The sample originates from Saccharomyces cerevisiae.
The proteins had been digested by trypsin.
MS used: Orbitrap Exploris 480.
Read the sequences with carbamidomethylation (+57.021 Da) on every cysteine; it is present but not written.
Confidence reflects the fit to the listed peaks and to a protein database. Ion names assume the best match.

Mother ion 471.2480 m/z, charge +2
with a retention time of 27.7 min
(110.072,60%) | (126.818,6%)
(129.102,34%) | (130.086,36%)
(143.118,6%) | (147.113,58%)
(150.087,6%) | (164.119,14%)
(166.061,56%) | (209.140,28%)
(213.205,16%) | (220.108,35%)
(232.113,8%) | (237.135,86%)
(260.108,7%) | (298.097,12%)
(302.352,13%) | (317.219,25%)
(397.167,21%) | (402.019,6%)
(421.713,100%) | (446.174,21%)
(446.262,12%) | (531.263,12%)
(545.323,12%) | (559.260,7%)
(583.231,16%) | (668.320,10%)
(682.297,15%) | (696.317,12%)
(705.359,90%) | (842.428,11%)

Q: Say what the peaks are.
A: y1+ = 147.113, y3+ = 317.219, y4+ = 446.262, y6+ = 705.359, y7+ = 842.428, y7++ = 421.713, b2+ = 237.135, b3+ = 397.167, b6+ = 682.297, y1-H2O+ = 129.102, y1-NH3+ = 130.086, a2+ = 209.140, int CV-CO = 232.113, int CV = 260.108, int HC = 298.097, int CVEG = 446.174, immonium H = 110.072

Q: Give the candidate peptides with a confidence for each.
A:
1. VHCVEGIK (prob. 0.99)

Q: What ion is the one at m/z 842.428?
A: m/z 842.428 is due to y7+, that is, the last 7 residues (HCVEGIK), charge 1+.

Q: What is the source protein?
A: Fumarate hydratase, mitochondrial (FUM1, P08417), residues 410 to 417.

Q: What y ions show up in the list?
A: y1, y3, y4, y6 and y7.